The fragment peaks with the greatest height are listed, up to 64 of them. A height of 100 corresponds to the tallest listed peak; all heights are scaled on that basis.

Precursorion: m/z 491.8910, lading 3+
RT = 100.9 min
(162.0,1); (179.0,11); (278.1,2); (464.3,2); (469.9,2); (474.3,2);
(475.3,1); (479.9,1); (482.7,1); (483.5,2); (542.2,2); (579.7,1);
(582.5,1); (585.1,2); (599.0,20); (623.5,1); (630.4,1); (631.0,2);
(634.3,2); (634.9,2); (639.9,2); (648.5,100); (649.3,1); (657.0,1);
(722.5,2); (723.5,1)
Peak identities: [(179.0, "y1 +C(cam)"), (278.1, "y2 +V"), (599.0, "b10^2"), (648.5, "b11^2 +V")]
Peptide candidates: {"DLDGHHFNFLVC(cam)": "90%"}
Modified residues: carbamidomethylation on C12; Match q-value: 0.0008

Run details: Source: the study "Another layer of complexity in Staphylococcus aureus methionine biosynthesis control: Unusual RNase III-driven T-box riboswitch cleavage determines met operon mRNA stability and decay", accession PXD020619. The sample analysed here came from Staphylococcus aureus subsp. aureus str. Newman. Conditions of this sample: strain: Newman; material: cells; medium: chemically defined medium without methionine; treatment: methionine addition after methionine deprivation; dose: 10 mM methionine; time: 240 min after methionine addition; method: Orbitrap Elite, label-free. Protease: trypsin. Precursor fragmentation: CID. Fragment m/z values are accurate only to about 0.5.